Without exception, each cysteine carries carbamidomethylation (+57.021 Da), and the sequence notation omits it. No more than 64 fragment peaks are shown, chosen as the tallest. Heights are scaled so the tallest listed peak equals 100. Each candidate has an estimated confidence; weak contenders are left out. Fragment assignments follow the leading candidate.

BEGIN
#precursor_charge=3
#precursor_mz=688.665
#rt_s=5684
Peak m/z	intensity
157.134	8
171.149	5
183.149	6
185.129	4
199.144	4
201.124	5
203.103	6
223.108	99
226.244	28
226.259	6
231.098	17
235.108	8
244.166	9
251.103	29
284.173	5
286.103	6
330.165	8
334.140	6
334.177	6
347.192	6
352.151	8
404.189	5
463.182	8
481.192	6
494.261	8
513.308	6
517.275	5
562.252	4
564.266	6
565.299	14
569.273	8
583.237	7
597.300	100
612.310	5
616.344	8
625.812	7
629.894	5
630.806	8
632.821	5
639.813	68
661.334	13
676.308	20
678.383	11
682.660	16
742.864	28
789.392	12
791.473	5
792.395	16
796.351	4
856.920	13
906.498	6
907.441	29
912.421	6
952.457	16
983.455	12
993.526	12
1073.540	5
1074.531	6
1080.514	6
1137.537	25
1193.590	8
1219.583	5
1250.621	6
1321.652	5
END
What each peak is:
AL-CO internal 157.134
AL internal 185.129
IS internal 201.124
TE-CO internal 203.103
a2 223.108
TE internal 231.098
YA internal 235.108
b2 251.103
y2 284.173
TEV internal 330.165
b3-H2O 334.140
VYA internal 334.177
b3 352.151
b4-H2O 463.182
b4 481.192
b5-H2O 562.252
y10^2+ 569.273
y6-CH4SO 612.310
y11^2+ 625.812
y12^2+ 661.334
y6 676.308
p-H2O^3+ 682.660
y13^2+ 742.864
y7 789.392
y14^2+ 792.395
b7-H2O 796.351
y15^2+ 856.920
y16^2+ 907.441
y8 952.457
y10-CH4SO 1073.540
y9 1080.514
y10 1137.537
y11 1250.621
y12 1321.652
Call: SYTEVYALGQYISM[Oxidation]SAHK
Estimated probability: 99%
Modified residues: oxidation on M14; Chemical formula: C92H138N22O30S; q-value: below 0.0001; From protein: Large ribosomal subunit protein uL22c (rpl22, P56795); Organism: Arabidopsis thaliana; Measured neutral mass: 2062.973 Da

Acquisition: Organism: Arabidopsis thaliana. The study tracks how the Arabidopsis phosphoproteome responds to abscisic acid over time in shoots and roots. Two-week-old wild-type Col-0 seedlings were treated with 50 µM ABA for 0, 15, 30 and 90 min, with three independent biological replicates per condition. Sample conditions: strain: Col-0; genotype: wild type; material: shoot; treatment: abscisic acid (ABA); dose: 50 µM; time: 90 min; extract: phosphopeptide enrichment (HAMMOC). The enzyme used for digestion was trypsin. Instrument: Q Exactive (fragmentation by HCD).